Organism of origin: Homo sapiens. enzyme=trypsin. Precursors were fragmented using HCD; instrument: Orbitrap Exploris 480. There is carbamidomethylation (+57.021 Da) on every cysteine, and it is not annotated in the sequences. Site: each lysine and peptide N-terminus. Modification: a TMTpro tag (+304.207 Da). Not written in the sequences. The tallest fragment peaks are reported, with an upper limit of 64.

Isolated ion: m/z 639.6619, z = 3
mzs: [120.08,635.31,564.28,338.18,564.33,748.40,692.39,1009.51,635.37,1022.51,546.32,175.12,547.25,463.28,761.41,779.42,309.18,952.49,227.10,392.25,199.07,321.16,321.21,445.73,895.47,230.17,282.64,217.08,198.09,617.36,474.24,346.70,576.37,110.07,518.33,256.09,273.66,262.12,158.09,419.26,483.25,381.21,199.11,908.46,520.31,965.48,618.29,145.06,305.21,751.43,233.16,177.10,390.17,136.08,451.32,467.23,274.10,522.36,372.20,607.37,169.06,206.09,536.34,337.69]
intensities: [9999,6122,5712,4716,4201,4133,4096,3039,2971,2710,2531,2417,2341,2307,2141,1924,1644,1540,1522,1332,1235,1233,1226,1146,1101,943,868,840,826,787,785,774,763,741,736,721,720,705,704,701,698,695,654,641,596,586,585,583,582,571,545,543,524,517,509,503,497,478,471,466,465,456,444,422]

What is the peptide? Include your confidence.
1) SATAGSEGGFLAPEYR [99%]

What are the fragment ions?
175.12 is y_1; 338.18 is y_2; 467.23 is y_3; 564.28 is y_4; 282.64 is y_4++; 635.31 is y_5; 748.40 is y_6; 895.47 is y_7; 952.49 is y_8; 1009.51 is y_9; 392.25 is b_1; 463.28 is b_2; 564.33 is b_3; 635.37 is b_4; 692.39 is b_5; 779.42 is b_6; 908.46 is b_7; 965.48 is b_8; 1022.51 is b_9; 158.09 is y_1-NH3; 321.16 is y_2-NH3; 547.25 is y_4-NH3; 618.29 is y_5-NH3; 546.32 is b_3-H2O; 617.36 is b_4-H2O; 761.41 is b_6-H2O; 536.34 is a_3; 607.37 is a_4; 751.43 is a_6; 145.06 is int GS; 199.07 is int SE-H2O; 199.11 is int PE-CO; 217.08 is int SE; 227.10 is int PE; 256.09 is int GSE-H2O; 262.12 is int GGF; 274.10 is int GSE; 390.17 is int PEY; 120.08 is immonium F; 136.08 is immonium Y; 305.21 is tag ion

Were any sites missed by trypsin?
Missed sites: 0.

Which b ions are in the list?
b1, b2, b3, b4, b5, b6, b7, b8 and b9.

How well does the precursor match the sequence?
We calculate m/z 639.6606, so the error is +2.0 ppm.